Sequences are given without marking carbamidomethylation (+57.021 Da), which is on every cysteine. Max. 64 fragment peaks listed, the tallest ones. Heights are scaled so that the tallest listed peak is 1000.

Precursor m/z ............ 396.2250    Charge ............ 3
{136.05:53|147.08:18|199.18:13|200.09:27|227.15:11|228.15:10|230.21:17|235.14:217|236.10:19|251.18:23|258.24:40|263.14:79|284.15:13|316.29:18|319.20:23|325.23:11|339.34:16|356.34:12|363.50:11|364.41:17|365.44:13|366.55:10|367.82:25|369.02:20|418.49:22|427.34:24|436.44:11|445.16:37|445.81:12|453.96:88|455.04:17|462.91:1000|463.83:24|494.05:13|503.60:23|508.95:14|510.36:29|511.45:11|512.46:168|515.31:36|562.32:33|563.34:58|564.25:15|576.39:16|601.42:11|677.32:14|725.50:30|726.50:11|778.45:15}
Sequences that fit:
1. YVAQNTIIHK (0.99)
Molecular formula: C54H87N15O15; Precursor error: +2.2 ppm; Matched intensity: 69%; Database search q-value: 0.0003; Protein match: ABC transporter permease protein (mhp114, Q601T7); Precursor neutral mass: 1185.653 Da
Peak assignments: y8^2 462.91, a2 235.14, y9^2 512.46, y8-18^2 453.96, b2 263.14, b4-17 445.16, y6 725.50, y4 510.36, y7^2 427.34, y4 M+1 511.45, y6 M+1 726.50

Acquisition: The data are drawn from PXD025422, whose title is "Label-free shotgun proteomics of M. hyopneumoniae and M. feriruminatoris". Species listed for the study: Mesomycoplasma hyopneumoniae 232 and Mycoplasma feriruminatoris. Sample conditions: strain: 232; material: cells; medium: Hayflick medium without glucose with 0.5% sodium pyruvate; time: 48 h growth. Proteins were proteolysed with trypsin. Fragmentation by CID; spectra measured on LTQ Orbitrap Velos. Expect fragment mass errors of up to 0.5 m/z.